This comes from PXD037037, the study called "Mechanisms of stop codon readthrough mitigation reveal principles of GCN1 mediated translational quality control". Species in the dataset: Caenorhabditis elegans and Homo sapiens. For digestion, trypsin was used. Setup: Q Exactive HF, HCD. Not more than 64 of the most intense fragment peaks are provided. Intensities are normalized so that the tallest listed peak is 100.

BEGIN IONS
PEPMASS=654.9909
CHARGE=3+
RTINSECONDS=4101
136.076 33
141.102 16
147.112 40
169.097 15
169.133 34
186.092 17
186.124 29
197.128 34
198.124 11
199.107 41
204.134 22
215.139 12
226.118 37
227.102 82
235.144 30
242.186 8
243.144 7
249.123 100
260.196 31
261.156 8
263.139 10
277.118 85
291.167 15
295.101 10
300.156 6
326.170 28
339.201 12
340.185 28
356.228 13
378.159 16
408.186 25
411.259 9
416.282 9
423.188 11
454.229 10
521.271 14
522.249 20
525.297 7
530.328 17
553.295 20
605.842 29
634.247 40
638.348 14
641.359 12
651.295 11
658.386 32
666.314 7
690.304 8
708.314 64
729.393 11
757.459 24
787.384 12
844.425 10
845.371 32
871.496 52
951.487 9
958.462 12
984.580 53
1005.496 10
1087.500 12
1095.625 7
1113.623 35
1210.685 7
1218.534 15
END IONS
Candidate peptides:
1. FELGK(cam)LMELHGEGSSSGK: fair
Fragment assignments: y1 (147.112), y2 (204.134), y3 (291.167), y6 (522.249), y7 (651.295), y8 (708.314), y9 (845.371), y9^2 (423.188), y10 (958.462), y11 (1087.500), y12 (1218.534), y13^2 (666.314), y15^2 (787.384), b2 (277.118), b8 (1005.496), y2-H2O (186.124), y8-H2O (690.304), a2 (249.123), internal ELG (300.156), internal LGK(cam) (356.228)